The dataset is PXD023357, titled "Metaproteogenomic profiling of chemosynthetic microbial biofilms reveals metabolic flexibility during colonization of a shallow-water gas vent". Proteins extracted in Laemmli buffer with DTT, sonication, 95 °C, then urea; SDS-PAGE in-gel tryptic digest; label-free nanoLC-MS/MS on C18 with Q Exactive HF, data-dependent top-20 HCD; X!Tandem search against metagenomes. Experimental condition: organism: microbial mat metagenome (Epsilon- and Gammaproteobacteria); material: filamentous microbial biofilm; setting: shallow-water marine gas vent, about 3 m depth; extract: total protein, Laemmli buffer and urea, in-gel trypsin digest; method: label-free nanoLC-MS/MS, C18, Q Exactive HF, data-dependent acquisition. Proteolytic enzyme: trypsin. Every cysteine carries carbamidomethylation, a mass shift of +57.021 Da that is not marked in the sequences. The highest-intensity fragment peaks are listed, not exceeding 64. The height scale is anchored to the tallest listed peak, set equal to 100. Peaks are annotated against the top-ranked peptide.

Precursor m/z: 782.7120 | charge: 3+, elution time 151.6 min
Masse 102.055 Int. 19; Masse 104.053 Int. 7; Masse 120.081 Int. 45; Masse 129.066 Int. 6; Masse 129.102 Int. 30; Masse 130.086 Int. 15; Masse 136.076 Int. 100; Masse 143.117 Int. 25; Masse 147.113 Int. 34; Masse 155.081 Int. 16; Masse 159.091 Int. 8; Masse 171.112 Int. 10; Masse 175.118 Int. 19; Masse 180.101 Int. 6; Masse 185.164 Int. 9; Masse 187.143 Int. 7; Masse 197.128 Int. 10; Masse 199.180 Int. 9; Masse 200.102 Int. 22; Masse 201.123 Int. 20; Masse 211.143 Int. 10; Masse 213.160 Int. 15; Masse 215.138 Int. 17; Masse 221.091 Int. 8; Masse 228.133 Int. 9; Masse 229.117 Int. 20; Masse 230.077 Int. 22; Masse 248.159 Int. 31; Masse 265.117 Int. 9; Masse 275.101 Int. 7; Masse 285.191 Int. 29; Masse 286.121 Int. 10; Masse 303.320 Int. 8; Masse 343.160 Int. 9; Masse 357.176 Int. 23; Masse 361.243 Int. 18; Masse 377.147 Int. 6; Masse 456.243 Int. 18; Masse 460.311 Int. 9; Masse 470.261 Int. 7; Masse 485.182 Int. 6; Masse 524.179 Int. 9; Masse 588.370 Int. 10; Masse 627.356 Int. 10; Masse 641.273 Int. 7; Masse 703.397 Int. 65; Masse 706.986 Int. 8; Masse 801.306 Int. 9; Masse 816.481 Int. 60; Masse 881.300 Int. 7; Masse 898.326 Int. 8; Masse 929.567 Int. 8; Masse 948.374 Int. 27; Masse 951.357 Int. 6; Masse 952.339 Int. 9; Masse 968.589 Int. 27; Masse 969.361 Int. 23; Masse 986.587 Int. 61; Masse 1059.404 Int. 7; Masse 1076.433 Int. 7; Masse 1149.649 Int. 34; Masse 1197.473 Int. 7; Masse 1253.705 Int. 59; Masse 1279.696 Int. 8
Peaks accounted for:
ion	m/z
y1	147.113
y2	248.159
y3	361.243
y4	460.311
y5	588.370
y6	703.397
y7	816.481
y8	929.567
y9	986.587
y10	1149.649
b2	230.077
b3	377.147
b4	524.179
b8	898.326
b9	969.361
b11	1197.473
y1-H2O	129.102
y1-NH3	130.086
b8-NH3	881.300
b9-H2O	951.357
b9-NH3	952.339
int AV-CO	143.117
int AV	171.112
int VL-CO	185.164
int LT-CO	187.143
int LT-H2O	197.128
int VE-CO	201.123
int VL	213.160
int LT	215.138
int YG	221.091
int QV	228.133
int VE	229.117
int DQV	343.160
int IDQ	357.176
int IDQV	456.243
int LIDQ	470.261
imm. E	102.055
imm. M	104.053
imm. F	120.081
imm. Y	136.076
Peptide call: DNFM(ox)SSAEAVEYGLIDQVLTK - high, 99%
Modifications: oxidation on M4
Chemical formula: C102H160N24O37S
Calculated mass: 2345.1097 Da
Precursor error: +1.9 ppm
Share of listed intensity explained: 72%
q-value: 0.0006
Neutral mass: 2345.114 Da
Residues whose order the peaks leave open: D1-N2, S5-E8, V10-E11